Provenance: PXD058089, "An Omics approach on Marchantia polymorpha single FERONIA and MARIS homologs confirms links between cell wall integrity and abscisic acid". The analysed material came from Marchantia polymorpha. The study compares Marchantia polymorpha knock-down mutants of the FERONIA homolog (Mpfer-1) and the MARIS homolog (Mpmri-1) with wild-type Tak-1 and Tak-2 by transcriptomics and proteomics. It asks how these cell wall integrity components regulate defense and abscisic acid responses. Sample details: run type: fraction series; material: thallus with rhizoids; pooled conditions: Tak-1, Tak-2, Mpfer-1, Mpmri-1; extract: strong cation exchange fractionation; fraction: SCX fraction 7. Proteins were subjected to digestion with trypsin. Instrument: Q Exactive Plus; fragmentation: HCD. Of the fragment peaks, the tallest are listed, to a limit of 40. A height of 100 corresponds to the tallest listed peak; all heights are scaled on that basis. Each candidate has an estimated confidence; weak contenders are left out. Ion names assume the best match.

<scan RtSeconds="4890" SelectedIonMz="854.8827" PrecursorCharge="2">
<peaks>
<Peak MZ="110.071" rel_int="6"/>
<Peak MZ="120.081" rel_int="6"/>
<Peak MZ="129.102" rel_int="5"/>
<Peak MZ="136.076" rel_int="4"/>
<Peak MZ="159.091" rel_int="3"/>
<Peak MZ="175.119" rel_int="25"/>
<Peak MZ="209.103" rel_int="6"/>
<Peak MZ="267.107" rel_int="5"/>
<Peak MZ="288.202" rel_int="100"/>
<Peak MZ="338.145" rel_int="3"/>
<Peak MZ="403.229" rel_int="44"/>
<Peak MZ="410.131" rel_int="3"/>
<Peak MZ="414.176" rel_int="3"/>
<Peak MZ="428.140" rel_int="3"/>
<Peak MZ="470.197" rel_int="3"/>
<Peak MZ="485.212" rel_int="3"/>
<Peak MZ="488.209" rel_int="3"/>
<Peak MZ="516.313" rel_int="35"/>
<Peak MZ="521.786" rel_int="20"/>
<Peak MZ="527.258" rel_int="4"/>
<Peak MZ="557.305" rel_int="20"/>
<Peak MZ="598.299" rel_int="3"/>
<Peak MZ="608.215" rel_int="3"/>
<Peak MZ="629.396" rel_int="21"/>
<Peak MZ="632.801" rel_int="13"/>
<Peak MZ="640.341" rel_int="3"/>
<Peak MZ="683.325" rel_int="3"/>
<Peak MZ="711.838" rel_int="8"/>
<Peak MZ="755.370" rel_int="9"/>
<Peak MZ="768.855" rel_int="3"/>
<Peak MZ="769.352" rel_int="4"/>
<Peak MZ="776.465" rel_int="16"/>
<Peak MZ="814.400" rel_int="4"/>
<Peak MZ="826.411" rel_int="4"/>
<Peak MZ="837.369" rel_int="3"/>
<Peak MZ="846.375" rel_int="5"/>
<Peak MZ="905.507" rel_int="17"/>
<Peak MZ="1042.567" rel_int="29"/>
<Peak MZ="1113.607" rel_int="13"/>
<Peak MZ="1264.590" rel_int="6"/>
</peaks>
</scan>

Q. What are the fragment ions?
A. 175.119 [y1] | 288.202 [y2] | 403.229 [y3] | 516.313 [y4] | 629.396 [y5] | 776.465 [y6] | 905.507 [y7] | 1042.567 [y8] | 521.786 [y8 2+] | 1113.607 [y9] | 557.305 [y9 2+] | 1264.590 [y10] | 632.801 [y10 2+] | 683.325 [y11 2+] | 711.838 [y12 2+] | 768.855 [y13 2+] | 428.140 [b5-NH3] | 846.375 [precursor-NH3 2+] | 209.103 [internal-AH] | 267.107 [internal-HE] | 338.145 [internal-AHE] | 414.176 [internal-HEF] | 485.212 [internal-AHEF] | 527.258 [internal-HEFI] | 110.071 [H immonium] | 120.081 [F immonium] | 769.352 [y13 2+ 13C]

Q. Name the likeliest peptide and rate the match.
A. GDNGTC[Trioxidation]AHEFIIDLR
Reliability: 90%

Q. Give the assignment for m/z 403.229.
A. m/z 403.229, ion y3, the last 3 residues (DLR), charge 1+.